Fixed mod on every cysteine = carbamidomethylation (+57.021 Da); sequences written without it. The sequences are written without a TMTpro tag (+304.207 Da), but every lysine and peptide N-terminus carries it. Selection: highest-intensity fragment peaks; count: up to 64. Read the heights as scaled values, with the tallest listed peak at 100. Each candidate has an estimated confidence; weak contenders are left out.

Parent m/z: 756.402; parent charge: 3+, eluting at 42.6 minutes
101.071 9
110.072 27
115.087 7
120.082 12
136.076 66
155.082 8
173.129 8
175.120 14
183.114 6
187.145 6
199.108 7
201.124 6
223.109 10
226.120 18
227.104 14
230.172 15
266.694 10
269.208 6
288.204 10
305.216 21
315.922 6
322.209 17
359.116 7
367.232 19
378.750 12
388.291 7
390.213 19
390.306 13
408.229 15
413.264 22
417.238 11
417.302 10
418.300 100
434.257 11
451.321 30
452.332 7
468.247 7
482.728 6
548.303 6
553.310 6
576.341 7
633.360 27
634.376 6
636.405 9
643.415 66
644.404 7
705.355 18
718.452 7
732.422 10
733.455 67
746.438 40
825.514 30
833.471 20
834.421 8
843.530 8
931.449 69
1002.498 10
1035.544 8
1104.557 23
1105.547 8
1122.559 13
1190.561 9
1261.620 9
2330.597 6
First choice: IPQISYASTAPELSDNTR
Match confidence: near certain, 99%
Other possibilities: nothing close
Chemical formula: C92[13C]7H160N24[15N]2O34 | Calculated mass: 2266.1766 Da | Share of listed intensity explained: 42% | Backbone bonds with an ion: 10 of 17 | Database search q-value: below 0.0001 | Taxon: Mus musculus | Measured neutral mass: 2266.184 Da | Order not fixed by the main ion series: P2-Q3, I4-S5, S8-T9, P11-E12, L13-D15, N16-T17
Annotated peaks: 418.300: b1, 931.449: y8, 643.415: b3, 136.076: imm Y, 825.514: b5-H2O, 305.216: intact tag, 390.213: y3, 705.355: y6, 175.120: y1, 390.306: a1, 1002.498: y9, 1190.561: y11, 1261.620: y12, 101.071: imm Q, 843.530: b5
Likely also present: AAEGISSDSLLSVPGQK, charge 3, m/z 756.43; its peaks: 451.321: y1, 633.360: b4, 636.405: y3, 733.455: y4, 746.438: b5, 833.471: b6, 1122.559: b9

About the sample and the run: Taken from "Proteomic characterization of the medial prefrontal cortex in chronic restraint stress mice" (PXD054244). This sample is of Mus musculus origin. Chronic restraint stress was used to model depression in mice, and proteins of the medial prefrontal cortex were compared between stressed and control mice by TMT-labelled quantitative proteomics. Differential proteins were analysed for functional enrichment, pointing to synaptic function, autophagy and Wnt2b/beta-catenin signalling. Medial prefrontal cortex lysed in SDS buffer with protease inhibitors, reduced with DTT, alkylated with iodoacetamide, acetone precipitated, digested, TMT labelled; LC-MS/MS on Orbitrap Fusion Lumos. Sample details: material: medial prefrontal cortex. The enzyme used for digestion was trypsin. Data acquired on Orbitrap Fusion Lumos.